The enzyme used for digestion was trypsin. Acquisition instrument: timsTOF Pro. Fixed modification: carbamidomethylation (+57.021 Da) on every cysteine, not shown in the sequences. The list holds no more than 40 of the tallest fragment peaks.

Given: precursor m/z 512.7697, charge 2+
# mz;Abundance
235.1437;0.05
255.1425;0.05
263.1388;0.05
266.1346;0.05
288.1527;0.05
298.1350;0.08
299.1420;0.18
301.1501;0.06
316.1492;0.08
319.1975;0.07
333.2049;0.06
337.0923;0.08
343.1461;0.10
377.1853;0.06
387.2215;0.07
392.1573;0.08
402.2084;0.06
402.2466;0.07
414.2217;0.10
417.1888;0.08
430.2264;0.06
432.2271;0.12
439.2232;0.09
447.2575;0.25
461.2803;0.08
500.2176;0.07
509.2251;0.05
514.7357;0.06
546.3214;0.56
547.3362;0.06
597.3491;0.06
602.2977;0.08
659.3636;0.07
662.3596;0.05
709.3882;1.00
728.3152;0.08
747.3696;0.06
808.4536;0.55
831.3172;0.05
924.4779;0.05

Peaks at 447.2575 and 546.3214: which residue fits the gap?
They sit 99.0639 apart, and that matches valine (V) (residue mass 99.0684).

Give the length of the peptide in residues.
The peptide has 9 residues.

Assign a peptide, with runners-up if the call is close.
DTVYVNSVK
Est. probability: 99%

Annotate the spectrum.
internal VY-CO 235.1437, internal VY 263.1388, a3 288.1527, b3-H2O 298.1350, internal VNS 301.1501, b3 316.1492, y4-NH3 430.2264, y4 447.2575, y5 546.3214, y6 709.3882, y7 808.4536

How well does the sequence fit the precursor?
Theoretical m/z = 512.7691, thus error = +1.1 ppm.

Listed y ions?
y4, y5, y6 and y7.

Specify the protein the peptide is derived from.
Lipid/polyisoprenoid-binding YceI-like domain-containing protein (SAMN05444388_101125, A0A1M5FVG6), residues 60 to 68.